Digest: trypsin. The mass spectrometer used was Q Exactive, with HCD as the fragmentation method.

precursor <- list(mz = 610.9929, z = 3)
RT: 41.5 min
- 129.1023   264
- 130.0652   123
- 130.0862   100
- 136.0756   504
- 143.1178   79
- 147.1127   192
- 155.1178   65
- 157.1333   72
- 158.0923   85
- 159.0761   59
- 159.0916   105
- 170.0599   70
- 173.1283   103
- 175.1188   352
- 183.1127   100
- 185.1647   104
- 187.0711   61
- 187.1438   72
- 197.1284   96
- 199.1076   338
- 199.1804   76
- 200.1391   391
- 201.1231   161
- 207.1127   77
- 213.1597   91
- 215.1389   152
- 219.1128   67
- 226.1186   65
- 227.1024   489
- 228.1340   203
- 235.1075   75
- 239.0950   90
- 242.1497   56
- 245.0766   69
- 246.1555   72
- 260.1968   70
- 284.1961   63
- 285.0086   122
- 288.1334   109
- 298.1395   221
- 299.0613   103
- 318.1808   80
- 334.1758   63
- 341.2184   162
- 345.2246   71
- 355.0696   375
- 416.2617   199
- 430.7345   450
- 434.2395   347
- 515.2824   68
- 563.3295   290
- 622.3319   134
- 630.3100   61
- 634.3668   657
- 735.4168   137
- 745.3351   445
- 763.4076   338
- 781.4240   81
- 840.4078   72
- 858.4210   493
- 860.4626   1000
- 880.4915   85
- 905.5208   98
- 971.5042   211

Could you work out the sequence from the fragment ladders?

The precursor at m/z 610.9929, charge 3+, has a neutral mass of 1829.957 Da.

y ions: C-terminus first, starting mass water plus a proton (19.018):
y1 175.1188: +156.1010 = R
y2 246.1555: +71.0367 = A
y3 345.2246: +99.0691 = V
y4 416.2617: +71.0371 = A
y5 563.3295: +147.0678 = F
y6 634.3668: +71.0373 = A
y7 763.4076: +129.0408 = E
y8 860.4626: +97.0550 = P
Step from the final y ion to the whole peptide (MH+): 970.50 = unidentified residues

Reading from the N-terminal end, the b series starts at a proton (1.007):
b? 515.2824: +514.2751 = unidentified residues
b? 630.3100: +115.0276 = D
b? 745.3351: +115.0251 = D
b? 858.4210: +113.0859 = L/I
b? 971.5042: +113.0832 = L/I

What the steps support is <514.2751>DDLLPEAFAVAR; they leave the rest open. L = Leu or Ile.

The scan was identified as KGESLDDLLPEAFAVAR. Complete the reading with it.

Gap 514.2751 -> KGESL (514.275)
Its calculated mass is 1829.952 Da, and the precursor gives 1829.957.

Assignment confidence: confident
Matched peaks:
ion	m/z
y1-NH3	158.0923
int GE-CO	159.0761
int SL-CO	173.1283
y1	175.1188
int SL-H2O	183.1127
int GE	187.0711
int PE-CO	199.1076
int SL	201.1231
int AF	219.1128
int PE	227.1024
int AVA	242.1497
y2	246.1555
b3-NH3	298.1395
int FAV	318.1808
y3	345.2246
y4	416.2617
y8++	430.7345
b5	515.2824
y5	563.3295
b6	630.3100
y6	634.3668
b7	745.3351
y7	763.4076
b8-H2O	840.4078
b8	858.4210
y8	860.4626
b9	971.5042